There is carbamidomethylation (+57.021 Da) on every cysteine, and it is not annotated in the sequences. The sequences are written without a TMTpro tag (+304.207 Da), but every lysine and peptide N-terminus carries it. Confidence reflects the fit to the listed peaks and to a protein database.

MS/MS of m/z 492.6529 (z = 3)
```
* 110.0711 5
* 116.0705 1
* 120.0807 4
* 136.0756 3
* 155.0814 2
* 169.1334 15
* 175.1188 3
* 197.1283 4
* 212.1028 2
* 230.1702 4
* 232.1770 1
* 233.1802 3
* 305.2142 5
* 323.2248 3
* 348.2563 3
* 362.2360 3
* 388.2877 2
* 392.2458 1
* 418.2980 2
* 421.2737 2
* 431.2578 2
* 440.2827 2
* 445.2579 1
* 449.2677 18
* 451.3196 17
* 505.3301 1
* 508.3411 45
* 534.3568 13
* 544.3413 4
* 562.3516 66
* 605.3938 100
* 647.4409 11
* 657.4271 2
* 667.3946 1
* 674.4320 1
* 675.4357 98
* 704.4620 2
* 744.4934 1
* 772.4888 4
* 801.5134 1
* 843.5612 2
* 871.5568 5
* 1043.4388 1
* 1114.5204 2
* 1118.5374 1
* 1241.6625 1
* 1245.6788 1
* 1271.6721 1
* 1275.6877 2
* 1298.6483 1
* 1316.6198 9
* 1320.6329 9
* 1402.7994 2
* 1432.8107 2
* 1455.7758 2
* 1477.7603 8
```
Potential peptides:
- GSLLPVPGK, 99%
Elemental formula: C56[13C]14H120N12[15N]4O17
Monoisotopic mass: 1474.9368 Da
Precursor mass error: +0.0 ppm
Protein match: Protein YIPF1 (Yipf1, Q6P6G5)
Protein positions: 99-107
Species: Rattus norvegicus
Measured neutral mass: 1474.937 Da
Stretches of unproven order: none
Annotated peaks: 451.3196 y1 +K; 508.3411 y2 +G; 605.3938 y3 +P; 704.4620 y4 +V; 801.5134 y5 +P; 362.2360 b1 +G; 449.2677 b2 +S; 562.3516 b3 +L; 675.4357 b4 +L; 772.4888 b5 +P; 871.5568 b6 +V; 431.2578 b2-H2O; 544.3413 b3-H2O; 657.4271 b4-H2O; 421.2737 a2; 534.3568 a3; 647.4409 a4; 744.4934 a5; 843.5612 a6; 155.0814 PG internal; 169.1334 PV-CO internal; 197.1283 PV internal; 305.2142 whole tag

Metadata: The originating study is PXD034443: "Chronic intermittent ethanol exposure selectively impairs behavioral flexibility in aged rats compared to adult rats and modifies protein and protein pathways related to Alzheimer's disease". Source species: Rattus norvegicus. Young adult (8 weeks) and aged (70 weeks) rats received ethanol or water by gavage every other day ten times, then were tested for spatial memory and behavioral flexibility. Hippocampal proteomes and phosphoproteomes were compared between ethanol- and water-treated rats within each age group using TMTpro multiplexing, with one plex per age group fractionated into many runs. Sample conditions: material: hippocampus; time: aged (70 weeks old at start); tmt mix: ethanol gavage and water gavage rats; fraction: 19. The digesting enzyme was trypsin. Acquisition instrument: Q Exactive HF.